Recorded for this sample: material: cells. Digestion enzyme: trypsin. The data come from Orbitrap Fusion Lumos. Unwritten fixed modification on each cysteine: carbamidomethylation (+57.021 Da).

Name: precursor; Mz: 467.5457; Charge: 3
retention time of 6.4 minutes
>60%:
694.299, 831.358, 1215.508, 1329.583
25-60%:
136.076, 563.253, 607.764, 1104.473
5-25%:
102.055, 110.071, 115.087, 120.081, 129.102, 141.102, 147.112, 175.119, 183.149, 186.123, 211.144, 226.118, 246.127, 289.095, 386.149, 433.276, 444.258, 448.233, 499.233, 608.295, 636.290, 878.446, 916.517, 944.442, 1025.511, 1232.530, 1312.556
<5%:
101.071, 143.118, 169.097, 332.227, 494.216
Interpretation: APQCIHMDCLR
Chance of being right: 0.99
Other candidates: none
Modifications: only the fixed ones; Chemical formula: C56H93N19O17S3; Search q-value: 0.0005; Order not shown by the fragments: M7-D8, C9-L10
Interpreted peaks: 101.071 [imm Q], 110.071 [imm H], 141.102 [a2], 169.097 [b2], 175.119 [y1], 226.118 [PQ internal], 289.095 [QC internal], 386.149 [PQC internal], 448.233 [y3], 499.233 [PQCI internal], 607.764 [y9-H2O^2], 636.290 [PQCIH internal], 694.299 [y5], 831.358 [y6], 944.442 [y7], 1104.473 [y8], 1215.508 [y9-NH3], 1232.530 [y9], 1312.556 [y10-NH3], 1329.583 [y10]